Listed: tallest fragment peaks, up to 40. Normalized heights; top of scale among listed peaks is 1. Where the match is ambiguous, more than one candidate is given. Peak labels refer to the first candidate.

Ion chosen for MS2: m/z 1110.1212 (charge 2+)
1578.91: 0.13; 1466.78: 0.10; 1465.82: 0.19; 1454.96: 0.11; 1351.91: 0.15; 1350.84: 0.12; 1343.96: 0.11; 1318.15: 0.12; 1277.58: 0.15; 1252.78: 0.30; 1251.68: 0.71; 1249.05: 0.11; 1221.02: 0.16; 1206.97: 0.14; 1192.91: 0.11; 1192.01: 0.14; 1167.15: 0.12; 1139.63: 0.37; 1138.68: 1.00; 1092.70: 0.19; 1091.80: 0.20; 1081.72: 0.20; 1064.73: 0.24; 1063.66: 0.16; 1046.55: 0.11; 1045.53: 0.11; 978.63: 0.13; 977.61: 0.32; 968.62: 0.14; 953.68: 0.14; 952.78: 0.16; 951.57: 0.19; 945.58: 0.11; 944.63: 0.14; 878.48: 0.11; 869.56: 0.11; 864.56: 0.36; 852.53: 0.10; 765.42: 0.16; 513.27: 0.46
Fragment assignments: y7 at 765.42, y8 +I at 878.48, y10 +PY at 1138.68, y11 +L at 1251.68, y12 +V at 1350.84, y13 +D at 1465.82, y14 +L at 1578.91, b8 at 869.56, b9 +V at 968.62, b10 +L at 1081.72, b13 +PYI at 1454.96, b8-NH3 at 852.53, b9-NH3 at 951.57, b10-H2O at 1063.66, b10-NH3 at 1064.73, y10 M+1 at 1139.63, y11 M+1 at 1252.78, y13 M+1 at 1466.78
Possible peptides:
1) VLVNNTLDVLPYIYTPTVGK: high
Mods: none
Monoisotopic mass: 2218.2249 Da
Mass error: +1.3 ppm
Intensity explained: 54%
Source protein: Malic enzyme (CHLRE_14g629700v5, A0A2K3CYK2)
Protein positions: 113-132
Residues the ladder does not order: V1-T6, P11-Y12, Y14-K20

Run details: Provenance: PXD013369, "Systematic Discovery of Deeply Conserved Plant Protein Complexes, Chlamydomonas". Organism: Chlamydomonas reinhardtii. Sample details: run type: fraction series; material: whole cells; fraction: 50. The digestion used trypsin. Frag. method: CID. Fragment tolerance: 0.5 m/z.